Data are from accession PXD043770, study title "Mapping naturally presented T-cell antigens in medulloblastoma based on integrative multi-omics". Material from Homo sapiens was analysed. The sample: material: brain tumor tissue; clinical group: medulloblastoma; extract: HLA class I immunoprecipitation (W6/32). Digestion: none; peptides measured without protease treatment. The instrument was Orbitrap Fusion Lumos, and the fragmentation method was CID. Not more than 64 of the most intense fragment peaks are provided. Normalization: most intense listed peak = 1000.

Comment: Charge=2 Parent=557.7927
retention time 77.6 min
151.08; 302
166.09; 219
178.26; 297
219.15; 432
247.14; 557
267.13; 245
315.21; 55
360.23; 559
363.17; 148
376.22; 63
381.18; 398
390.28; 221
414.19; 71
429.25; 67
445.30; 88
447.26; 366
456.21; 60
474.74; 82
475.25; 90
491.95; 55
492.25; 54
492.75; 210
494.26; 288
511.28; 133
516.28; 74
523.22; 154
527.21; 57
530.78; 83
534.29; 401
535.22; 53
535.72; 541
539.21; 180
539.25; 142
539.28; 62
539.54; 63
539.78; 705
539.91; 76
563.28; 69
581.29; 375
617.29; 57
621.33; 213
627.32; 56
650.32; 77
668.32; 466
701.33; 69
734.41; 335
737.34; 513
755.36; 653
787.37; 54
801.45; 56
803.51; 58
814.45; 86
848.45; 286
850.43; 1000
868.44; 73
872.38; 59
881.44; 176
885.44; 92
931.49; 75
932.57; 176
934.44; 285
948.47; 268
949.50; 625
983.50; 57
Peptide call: VFISSSLNTF [99%]
Chemical formula: C52H79N11O16 | Calculated monoisotopic mass: 1113.5706 Da | Share of listed intensity explained: 61% | Bond coverage: 8 of 9 | Organism: Homo sapiens | Measured neutral mass: 1113.571 Da | Residues whose order the peaks leave open: V1-F2
Labelled peaks: 166.09: y1+, 219.15: a2+, 247.14: b2+, 267.13: y2+, 360.23: b3+, 363.17: y3-H2O+, 381.18: y3+, 429.25: b4-H2O+, 447.26: b4+, 494.26: y4+, 516.28: b5-H2O+, 534.29: b5+, 563.28: y5-H2O+, 581.29: y5+, 621.33: b6+, 650.32: y6-H2O+, 668.32: y6+, 734.41: b7+, 737.34: y7-H2O+, 755.36: y7+, 848.45: b8+, 850.43: y8-H2O+, 868.44: y8+, 931.49: b9-H2O+, 949.50: b9+